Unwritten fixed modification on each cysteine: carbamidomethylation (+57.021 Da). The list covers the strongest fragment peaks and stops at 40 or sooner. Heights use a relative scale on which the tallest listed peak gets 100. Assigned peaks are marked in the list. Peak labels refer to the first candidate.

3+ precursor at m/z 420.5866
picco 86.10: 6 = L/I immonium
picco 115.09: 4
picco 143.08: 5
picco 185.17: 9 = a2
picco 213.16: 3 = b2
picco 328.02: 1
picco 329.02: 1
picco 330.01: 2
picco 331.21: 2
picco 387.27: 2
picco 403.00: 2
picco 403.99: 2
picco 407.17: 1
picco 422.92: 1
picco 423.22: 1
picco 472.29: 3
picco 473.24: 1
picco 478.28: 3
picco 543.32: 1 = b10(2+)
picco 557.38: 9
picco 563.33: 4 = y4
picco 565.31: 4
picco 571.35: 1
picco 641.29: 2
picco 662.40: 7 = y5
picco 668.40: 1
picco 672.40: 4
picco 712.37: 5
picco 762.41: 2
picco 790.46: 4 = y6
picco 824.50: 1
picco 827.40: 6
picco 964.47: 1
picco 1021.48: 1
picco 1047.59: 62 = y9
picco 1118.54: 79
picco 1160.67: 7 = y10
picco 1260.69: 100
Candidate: VISGLQVYKPR - 0.99
Mods: none | Formula: C58H98N16O15 | Error: -1.4 ppm | Share of listed intensity explained: 29% | Cleavages seen: 6 of 10 | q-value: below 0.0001 | Residues the ladder does not order: S3-L5, Y8-P10

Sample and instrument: The sample analysed here came from Pseudomonas fluorescens. Sample conditions: material: cells; medium: BHI broth; time: 24 h growth; extract: whole-cell lysate, tryptic digest. Peptides were produced with trypsin as the protease. The peptides were measured on TripleTOF 6600.